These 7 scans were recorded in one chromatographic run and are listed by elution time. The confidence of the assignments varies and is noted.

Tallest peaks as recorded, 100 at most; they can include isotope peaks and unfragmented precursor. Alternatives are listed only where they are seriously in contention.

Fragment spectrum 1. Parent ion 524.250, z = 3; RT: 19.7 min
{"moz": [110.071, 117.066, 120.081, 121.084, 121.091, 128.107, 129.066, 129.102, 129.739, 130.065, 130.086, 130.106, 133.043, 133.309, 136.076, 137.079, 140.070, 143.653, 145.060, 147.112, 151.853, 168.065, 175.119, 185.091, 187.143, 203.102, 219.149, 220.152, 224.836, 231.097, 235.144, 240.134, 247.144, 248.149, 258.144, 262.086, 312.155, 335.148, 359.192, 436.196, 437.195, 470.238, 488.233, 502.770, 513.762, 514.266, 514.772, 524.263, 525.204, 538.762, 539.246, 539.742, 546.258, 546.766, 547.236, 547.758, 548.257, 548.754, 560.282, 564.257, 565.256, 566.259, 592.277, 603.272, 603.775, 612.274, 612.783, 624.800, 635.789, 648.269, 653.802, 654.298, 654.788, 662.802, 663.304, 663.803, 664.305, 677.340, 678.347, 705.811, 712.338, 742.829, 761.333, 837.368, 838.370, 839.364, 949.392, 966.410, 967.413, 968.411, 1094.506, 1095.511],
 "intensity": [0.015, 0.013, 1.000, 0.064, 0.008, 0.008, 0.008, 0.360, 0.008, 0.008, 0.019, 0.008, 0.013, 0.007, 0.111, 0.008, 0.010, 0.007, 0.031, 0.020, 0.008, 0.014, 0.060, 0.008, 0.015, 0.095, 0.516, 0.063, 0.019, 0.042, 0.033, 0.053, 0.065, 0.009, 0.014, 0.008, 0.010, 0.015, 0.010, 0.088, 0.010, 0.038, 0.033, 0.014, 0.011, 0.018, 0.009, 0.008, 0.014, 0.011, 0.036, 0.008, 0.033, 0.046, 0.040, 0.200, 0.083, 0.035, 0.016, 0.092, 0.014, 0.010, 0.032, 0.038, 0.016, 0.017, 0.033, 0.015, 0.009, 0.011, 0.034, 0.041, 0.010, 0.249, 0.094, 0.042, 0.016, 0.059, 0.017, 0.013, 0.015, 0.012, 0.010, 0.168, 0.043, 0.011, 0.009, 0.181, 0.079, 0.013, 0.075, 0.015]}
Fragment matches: [(175.119, "y1 +R"), (335.148, "y2 +C(cam)"), (436.196, "y3 +T"), (564.257, "y4 +Q"), (677.340, "y5 +L"), (837.368, "y6 +C(cam)"), (966.410, "y7 +E"), (1094.506, "y8 +K"), (547.758, "y8++"), (612.274, "y9++ +E"), (662.802, "y10++ +T"), (712.338, "y11++ +V"), (247.144, "b2 +FV"), (949.392, "y7-NH3"), (539.246, "y8-NH3++"), (603.272, "y9-H2O++"), (653.802, "y10-H2O++"), (219.149, "a2"), (203.102, "internal-TE-CO"), (231.097, "internal-TE"), (240.134, "internal-EK-H2O"), (258.144, "internal-EK"), (262.086, "internal-TC(cam)"), (359.192, "internal-TEK"), (488.233, "internal-TEKE"), (120.081, "immonium F"), (133.043, "immonium C(cam)"), (121.084, "immonium F 13C"), (220.152, "a2 13C"), (248.149, "b2 13C"), (437.195, "y3 13C"), (539.742, "y8-NH3++ 13C"), (548.257, "y8++ 13C"), (548.754, "y8++ 13C2"), (565.256, "y4 13C"), (566.259, "y4 13C2"), (603.775, "y9-H2O++ 13C"), (654.298, "y10-H2O++ 13C"), (663.304, "y10++ 13C"), (663.803, "y10++ 13C2"), (664.305, "y10++ 13C3"), (678.347, "y5 13C"), (838.370, "y6 13C"), (967.413, "y7 13C"), (968.411, "y7 13C2"), (1095.511, "y8 13C")]
Likeliest peptide: FVTEKEC(cam)LQTC(cam)R
How sure: very high
Other possibilities: -
Taxon: Homo sapiens

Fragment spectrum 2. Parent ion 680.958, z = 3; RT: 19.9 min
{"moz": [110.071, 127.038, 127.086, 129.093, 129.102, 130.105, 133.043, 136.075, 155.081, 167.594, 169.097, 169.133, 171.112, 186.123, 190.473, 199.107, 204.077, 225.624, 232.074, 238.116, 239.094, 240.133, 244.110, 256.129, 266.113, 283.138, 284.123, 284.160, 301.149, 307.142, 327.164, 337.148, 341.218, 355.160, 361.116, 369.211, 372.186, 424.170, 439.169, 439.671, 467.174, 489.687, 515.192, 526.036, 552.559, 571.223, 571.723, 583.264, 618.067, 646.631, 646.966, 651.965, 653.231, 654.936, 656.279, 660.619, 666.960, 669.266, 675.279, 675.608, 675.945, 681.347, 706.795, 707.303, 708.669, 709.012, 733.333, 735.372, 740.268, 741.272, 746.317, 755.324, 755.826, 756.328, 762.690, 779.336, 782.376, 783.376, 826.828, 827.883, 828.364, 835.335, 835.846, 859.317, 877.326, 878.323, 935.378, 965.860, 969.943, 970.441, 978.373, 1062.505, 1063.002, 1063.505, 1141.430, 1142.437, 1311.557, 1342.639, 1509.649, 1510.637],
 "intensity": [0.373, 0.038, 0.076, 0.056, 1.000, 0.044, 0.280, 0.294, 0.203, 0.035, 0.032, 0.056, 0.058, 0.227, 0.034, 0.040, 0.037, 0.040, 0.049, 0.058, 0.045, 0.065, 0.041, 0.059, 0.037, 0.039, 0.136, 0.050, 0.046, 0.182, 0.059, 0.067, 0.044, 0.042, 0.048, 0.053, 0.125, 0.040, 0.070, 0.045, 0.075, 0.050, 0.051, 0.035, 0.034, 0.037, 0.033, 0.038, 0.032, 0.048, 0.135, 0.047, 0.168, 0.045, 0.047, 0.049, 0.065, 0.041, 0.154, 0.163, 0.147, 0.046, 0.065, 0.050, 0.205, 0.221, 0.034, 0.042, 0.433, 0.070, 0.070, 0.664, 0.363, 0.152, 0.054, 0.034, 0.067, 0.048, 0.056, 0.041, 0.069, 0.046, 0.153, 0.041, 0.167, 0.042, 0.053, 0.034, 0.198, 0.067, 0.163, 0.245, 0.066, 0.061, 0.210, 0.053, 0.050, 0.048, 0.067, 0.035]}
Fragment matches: [(307.142, "y2 +C(cam)K"), (467.174, "y3 +C(cam)"), (653.231, "y5 +GE"), (740.268, "y6 +S"), (877.326, "y7 +H"), (439.169, "y7++"), (978.373, "y8 +T"), (489.687, "y8++"), (1141.430, "y9 +Y"), (571.223, "y9++"), (1311.557, "y11 +GL"), (656.279, "y11++"), (706.795, "y12++ +T"), (1509.649, "y13 +P"), (755.324, "y13++"), (835.335, "y14++ +C(cam)"), (935.378, "y16++ +EA"), (301.149, "b2 +(carb)-KE"), (372.186, "b3 +A"), (129.102, "y1-H2O"), (859.317, "y7-H2O"), (746.317, "y13-H2O++"), (826.828, "y14-NH3++"), (283.138, "b2-H2O"), (284.123, "b2-NH3"), (355.160, "b3-NH3"), (515.192, "b4-NH3"), (779.336, "b14-NH3++"), (675.279, "precursor-NH3+++"), (171.112, "internal-GL"), (199.107, "internal-PT"), (204.077, "internal-AC(cam)-CO"), (232.074, "internal-AC(cam)"), (238.116, "internal-PTG-H2O"), (256.129, "internal-PTG"), (361.116, "internal-EAC(cam)"), (369.211, "internal-PTGL"), (110.071, "immonium H"), (133.043, "immonium C(cam)"), (136.075, "immonium Y"), (130.105, "y1-H2O 13C"), (439.671, "y7++ 13C"), (571.723, "y9++ 13C"), (675.608, "precursor-NH3+++ 13C"), (675.945, "precursor-NH3+++ 13C2"), (707.303, "y12++ 13C"), (741.272, "y6 13C"), (755.826, "y13++ 13C"), (756.328, "y13++ 13C2"), (878.323, "y7 13C"), (1142.437, "y9 13C")]
Likeliest peptide: (carb)-KEAC(cam)PTGLYTHSGEC(cam)C(cam)K
How sure: very high
Other possibilities: -
Taxon: Homo sapiens

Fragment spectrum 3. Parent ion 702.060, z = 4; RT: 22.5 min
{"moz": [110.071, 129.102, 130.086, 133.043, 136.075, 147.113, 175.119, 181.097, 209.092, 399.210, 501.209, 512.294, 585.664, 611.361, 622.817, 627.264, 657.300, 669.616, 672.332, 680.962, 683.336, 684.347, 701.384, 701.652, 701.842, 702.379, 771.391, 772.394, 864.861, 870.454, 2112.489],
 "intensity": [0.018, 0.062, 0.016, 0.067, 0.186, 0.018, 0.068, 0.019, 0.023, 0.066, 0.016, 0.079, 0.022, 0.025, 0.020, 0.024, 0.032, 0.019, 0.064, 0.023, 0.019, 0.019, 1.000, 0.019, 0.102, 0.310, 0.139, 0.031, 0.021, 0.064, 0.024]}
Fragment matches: [(175.119, "y1 +R"), (399.210, "y3 +SH"), (512.294, "y4 +L"), (611.361, "y5 +V"), (771.391, "y6 +C(cam)"), (870.454, "y7 +V"), (864.861, "y15-NH3++"), (209.092, "b2-NH3"), (657.300, "b6-H2O"), (501.209, "internal-PC(cam)KD"), (110.071, "immonium H"), (133.043, "immonium C(cam)"), (136.075, "immonium Y"), (772.394, "y6 13C")]
Likeliest peptide: QPYATNPC(cam)KDNN(deam)GGC(cam)EQVC(cam)VLSHR
How sure: low
Other possibilities: QPYATNPC(cam)KDN(deam)NGGC(cam)EQVC(cam)VLSHR (very low); QPYATNPC(cam)KDNNGGC(cam)EQ(deam)VC(cam)VLSHR (very low)
Localization is not certain.

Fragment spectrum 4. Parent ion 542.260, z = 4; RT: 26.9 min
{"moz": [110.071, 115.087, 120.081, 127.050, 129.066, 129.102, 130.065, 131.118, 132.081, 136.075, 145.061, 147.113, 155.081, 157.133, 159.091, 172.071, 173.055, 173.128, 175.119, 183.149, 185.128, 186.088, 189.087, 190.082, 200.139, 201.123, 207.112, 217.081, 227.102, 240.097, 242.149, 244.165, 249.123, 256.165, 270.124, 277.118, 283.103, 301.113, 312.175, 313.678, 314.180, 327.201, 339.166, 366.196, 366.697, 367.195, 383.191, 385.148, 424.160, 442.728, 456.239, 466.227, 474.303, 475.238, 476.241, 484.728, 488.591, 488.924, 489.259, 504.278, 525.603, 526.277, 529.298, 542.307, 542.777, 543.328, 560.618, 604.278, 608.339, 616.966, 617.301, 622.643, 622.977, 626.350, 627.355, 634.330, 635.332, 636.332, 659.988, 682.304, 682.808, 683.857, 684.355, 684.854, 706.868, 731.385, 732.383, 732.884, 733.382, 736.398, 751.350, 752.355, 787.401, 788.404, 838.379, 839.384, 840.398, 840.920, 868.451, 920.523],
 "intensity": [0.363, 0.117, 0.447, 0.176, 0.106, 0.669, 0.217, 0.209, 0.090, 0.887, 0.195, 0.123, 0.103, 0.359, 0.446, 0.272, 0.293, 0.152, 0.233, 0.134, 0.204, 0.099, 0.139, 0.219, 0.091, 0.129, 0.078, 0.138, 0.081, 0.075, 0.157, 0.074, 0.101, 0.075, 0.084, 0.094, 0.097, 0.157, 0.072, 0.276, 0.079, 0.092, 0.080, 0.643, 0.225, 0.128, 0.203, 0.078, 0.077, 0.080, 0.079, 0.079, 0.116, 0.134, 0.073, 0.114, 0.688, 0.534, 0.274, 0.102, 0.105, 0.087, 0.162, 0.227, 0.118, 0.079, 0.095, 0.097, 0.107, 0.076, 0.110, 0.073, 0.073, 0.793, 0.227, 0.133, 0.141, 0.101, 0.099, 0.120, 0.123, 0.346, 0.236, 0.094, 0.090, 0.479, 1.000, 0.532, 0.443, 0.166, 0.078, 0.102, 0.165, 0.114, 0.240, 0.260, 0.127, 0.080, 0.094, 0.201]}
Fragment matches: [(175.119, "y1 +R"), (474.303, "y4 +VIS"), (634.330, "y5 +C(cam)"), (731.385, "y6 +P"), (366.196, "y6++"), (868.451, "y7 +H"), (635.332, "y10++ +KC(cam)L"), (683.857, "y11++ +P"), (456.239, "y11+++"), (732.383, "y12++ +P"), (488.591, "y12+++"), (560.618, "y14+++ +SE"), (622.643, "y15+++ +W"), (173.055, "b2 +N(deam)G"), (301.113, "b3 +Q"), (617.301, "y5-NH3"), (283.103, "b3-H2O"), (145.061, "a2"), (636.332, "internal-PKC(cam)LH"), (733.382, "internal-PPKC(cam)LH"), (110.071, "immonium H"), (159.091, "immonium W"), (366.697, "y6++ 13C"), (488.924, "y12+++ 13C"), (489.259, "y12+++ 13C2"), (622.977, "y15+++ 13C"), (684.355, "y11++ 13C"), (684.854, "y11++ 13C2"), (732.884, "y12++ 13C")]
Likeliest peptide: N(deam)GQWSEPPKC(cam)LHPC(cam)VISR
How sure: high
Other possibilities: NGQ(deam)WSEPPKC(cam)LHPC(cam)VISR (very low)
Localization is not certain.

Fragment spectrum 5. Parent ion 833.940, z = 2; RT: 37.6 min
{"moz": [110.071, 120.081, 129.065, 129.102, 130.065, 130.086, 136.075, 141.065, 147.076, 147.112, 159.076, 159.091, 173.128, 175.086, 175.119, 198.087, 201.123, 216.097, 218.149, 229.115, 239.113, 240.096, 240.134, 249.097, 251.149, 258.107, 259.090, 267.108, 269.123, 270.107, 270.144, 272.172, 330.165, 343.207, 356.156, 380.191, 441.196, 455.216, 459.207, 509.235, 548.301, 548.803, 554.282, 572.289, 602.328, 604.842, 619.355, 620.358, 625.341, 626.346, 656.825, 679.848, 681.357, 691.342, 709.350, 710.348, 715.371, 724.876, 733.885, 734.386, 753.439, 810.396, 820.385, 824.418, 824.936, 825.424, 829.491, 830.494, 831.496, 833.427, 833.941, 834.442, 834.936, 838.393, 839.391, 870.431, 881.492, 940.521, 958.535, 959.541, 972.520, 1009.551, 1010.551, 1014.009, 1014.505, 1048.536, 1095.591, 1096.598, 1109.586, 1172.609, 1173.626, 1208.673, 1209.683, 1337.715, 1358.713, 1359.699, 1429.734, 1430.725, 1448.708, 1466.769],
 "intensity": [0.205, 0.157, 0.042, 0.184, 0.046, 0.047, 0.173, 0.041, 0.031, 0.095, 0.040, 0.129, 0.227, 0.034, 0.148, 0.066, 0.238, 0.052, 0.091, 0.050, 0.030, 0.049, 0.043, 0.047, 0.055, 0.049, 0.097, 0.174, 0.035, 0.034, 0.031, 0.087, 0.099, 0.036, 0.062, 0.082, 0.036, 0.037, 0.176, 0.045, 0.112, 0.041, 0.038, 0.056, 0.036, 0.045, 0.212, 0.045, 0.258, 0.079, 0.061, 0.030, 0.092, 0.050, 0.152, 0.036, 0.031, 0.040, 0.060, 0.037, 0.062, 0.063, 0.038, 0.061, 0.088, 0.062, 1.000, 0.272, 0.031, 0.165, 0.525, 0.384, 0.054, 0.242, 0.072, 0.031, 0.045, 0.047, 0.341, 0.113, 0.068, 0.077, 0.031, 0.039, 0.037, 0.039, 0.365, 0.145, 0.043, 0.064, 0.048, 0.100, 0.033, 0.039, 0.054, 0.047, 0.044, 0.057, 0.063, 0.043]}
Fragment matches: [(175.119, "y1 +R"), (619.355, "y5"), (829.491, "y7 +PI"), (958.535, "y8 +E"), (1095.591, "y9 +H"), (548.301, "y9++"), (1208.673, "y10 +L"), (604.842, "y10++"), (1337.715, "y11 +E"), (1466.769, "y12 +E"), (733.885, "y12++"), (201.123, "b2 +TV"), (330.165, "b3 +E"), (459.207, "b4 +E"), (572.289, "b5 +L"), (709.350, "b6 +H"), (838.393, "b7 +E"), (1048.536, "b9 +PI"), (602.328, "y5-NH3"), (940.521, "y8-H2O"), (724.876, "y12-H2O++"), (441.196, "b4-H2O"), (554.282, "b5-H2O"), (691.342, "b6-H2O"), (820.385, "b7-H2O"), (173.128, "a2"), (681.357, "a6"), (810.396, "a7"), (824.936, "precursor-H2O++"), (825.424, "precursor-NH3++"), (833.941, "precursor++"), (239.113, "internal-HE-CO"), (249.097, "internal-HE-H2O"), (251.149, "internal-LH"), (259.090, "internal-EE"), (267.108, "internal-HE"), (380.191, "internal-ELH"), (509.235, "internal-EELH"), (110.071, "immonium H"), (120.081, "immonium F"), (548.803, "y9++ 13C"), (620.358, "y5 13C"), (710.348, "b6 13C"), (734.386, "y12++ 13C"), (830.494, "y7 13C"), (831.496, "y7 13C2"), (834.442, "precursor++ 13C"), (839.391, "b7 13C"), (959.541, "y8 13C"), (1096.598, "y9 13C"), (1209.683, "y10 13C")]
Likeliest peptide: TVEELHEPIPSLFR
How sure: very high
Other possibilities: -
Taxon: Homo sapiens

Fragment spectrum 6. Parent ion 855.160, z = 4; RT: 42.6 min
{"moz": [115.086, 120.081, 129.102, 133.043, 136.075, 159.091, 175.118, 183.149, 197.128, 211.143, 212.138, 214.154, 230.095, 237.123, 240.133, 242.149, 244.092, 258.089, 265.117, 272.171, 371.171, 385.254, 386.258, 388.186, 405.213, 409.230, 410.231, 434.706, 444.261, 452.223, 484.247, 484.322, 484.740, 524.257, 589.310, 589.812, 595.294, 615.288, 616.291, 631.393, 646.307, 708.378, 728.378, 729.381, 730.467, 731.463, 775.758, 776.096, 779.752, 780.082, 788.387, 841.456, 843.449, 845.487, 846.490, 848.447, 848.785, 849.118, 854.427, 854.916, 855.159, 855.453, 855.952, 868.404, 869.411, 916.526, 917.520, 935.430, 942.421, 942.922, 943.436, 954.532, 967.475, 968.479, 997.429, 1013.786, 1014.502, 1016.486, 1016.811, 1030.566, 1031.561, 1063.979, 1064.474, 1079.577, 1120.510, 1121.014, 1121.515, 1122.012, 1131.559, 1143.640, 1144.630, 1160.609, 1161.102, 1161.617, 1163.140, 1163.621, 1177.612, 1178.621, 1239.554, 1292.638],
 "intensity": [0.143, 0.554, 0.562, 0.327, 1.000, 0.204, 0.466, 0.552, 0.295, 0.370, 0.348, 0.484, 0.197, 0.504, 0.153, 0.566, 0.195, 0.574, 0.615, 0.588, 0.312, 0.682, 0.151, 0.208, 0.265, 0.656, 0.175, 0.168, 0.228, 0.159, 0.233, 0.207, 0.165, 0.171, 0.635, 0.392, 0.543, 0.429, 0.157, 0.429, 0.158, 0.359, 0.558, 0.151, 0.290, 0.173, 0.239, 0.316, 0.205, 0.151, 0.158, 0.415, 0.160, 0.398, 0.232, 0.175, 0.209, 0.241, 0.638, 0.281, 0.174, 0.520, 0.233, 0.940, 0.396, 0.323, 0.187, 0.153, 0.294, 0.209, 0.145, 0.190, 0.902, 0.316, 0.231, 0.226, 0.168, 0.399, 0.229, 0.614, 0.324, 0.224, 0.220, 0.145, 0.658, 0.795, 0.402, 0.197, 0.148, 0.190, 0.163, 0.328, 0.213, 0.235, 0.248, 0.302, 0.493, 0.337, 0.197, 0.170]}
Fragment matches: [(175.118, "y1 +R"), (272.171, "y2 +P"), (409.230, "y3 +H"), (524.257, "y4 +D"), (595.294, "y5 +A"), (708.378, "y6 +L"), (868.404, "y7 +C(cam)"), (434.706, "y7++"), (967.475, "y8 +V"), (484.247, "y8++"), (1177.612, "y10 +PI"), (589.310, "y10++"), (1292.638, "y11 +D"), (646.307, "y16+++"), (211.143, "b2 +IP"), (371.171, "b3 +C(cam)"), (997.429, "b9"), (1239.554, "b11 +LE"), (942.421, "b16++"), (1120.510, "b19++ +LQD"), (1016.486, "y17-H2O++"), (183.149, "a2"), (854.916, "precursor++++"), (133.043, "immonium C(cam)"), (410.231, "y3 13C"), (589.812, "y10++ 13C"), (855.159, "precursor++++ 13C"), (869.411, "y7 13C"), (942.922, "b16++ 13C"), (968.479, "y8 13C"), (1121.014, "b19++ 13C"), (1121.515, "b19++ 13C2"), (1122.012, "b19++ 13C3"), (1178.621, "y10 13C")]
Likeliest peptide: IPC(cam)PSSPEELEKLQC(cam)DLQDPIVC(cam)LADHPR selected as M+1
How sure: low
Other possibilities: IPC(cam)PSSPEELEKLQC(cam)DLQ(deam)DPIVC(cam)LADHPR (very low); IPC(cam)PSSPEELEKLQ(deam)C(cam)DLQDPIVC(cam)LADHPR (very low)
Taxon: Homo sapiens
Probable second peptide in the scan: QLYLC(cam)QNKIEQLNADVFVPLR (3+), giving b2 242.149, y3 385.254, b3 405.213, y4 484.322, y5 631.393, y7 845.487, y8 916.526, y9 1030.566

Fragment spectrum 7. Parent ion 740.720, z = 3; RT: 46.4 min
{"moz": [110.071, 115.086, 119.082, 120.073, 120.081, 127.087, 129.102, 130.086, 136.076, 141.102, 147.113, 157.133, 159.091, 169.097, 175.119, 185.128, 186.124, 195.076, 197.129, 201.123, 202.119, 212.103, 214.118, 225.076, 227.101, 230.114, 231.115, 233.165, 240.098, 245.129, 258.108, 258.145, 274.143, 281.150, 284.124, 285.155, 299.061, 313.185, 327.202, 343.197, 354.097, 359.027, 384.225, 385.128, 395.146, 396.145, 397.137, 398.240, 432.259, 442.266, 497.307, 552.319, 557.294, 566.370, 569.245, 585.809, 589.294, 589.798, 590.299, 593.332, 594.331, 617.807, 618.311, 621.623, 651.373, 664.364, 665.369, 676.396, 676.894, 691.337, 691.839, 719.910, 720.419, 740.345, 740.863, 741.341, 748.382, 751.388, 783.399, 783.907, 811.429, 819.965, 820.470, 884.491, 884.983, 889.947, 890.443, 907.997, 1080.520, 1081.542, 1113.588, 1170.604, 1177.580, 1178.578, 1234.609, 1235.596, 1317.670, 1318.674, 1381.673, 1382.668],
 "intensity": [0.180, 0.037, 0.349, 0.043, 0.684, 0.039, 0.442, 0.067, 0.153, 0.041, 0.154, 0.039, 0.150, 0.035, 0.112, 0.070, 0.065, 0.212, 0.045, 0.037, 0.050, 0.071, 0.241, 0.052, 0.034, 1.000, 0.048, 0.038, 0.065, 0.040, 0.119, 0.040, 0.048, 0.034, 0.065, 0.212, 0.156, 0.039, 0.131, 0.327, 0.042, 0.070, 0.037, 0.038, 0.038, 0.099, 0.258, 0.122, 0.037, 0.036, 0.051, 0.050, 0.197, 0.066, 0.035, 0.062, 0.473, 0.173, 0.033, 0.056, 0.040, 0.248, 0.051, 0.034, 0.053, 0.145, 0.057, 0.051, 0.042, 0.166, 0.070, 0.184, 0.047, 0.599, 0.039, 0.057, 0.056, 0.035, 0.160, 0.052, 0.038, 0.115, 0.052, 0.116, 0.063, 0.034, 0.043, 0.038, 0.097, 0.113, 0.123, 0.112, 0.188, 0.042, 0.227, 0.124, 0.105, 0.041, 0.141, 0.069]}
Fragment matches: [(175.119, "y1 +R"), (432.259, "y3 +KE"), (1080.520, "y8"), (1177.580, "y9 +P"), (589.294, "y9++"), (1234.609, "y10 +G"), (617.807, "y10++"), (1381.673, "y11 +F"), (691.337, "y11++"), (783.399, "y13++ +AI"), (230.114, "b2 +TQ"), (343.197, "b3 +L"), (442.266, "b4 +V"), (1113.588, "y9-CH4SO"), (557.294, "y9-CH4SO++"), (1170.604, "y10-CH4SO"), (585.809, "y10-CH4SO++"), (1317.670, "y11-CH4SO"), (212.103, "b2-H2O"), (202.119, "a2"), (285.155, "internal-NVA"), (313.185, "internal-VNV"), (327.202, "internal-LVN"), (384.225, "internal-VNVA"), (398.240, "internal-NVAI"), (120.081, "immonium F"), (159.091, "immonium W"), (231.115, "b2 13C"), (589.798, "y9++ 13C"), (590.299, "y9++ 13C2"), (618.311, "y10++ 13C"), (691.839, "y11++ 13C"), (783.907, "y13++ 13C"), (1178.578, "y9 13C"), (1318.674, "y11-CH4SO 13C"), (1382.668, "y11 13C")]
Likeliest peptide: TQLVNVAIFGPPWM(ox)AFKER
How sure: high
Other possibilities: -
Taxon: Homo sapiens

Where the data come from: The sample was prepared from Homo sapiens. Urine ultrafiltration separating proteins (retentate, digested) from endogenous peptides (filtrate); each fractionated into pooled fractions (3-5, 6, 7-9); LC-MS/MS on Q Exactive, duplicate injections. Experimental condition: material: urine; clinical group: healthy; extract: protein fraction (ultrafiltration retentate, digested); fraction: fraction 6; method: LC-MS/MS, Q Exactive. Fragmented by HCD.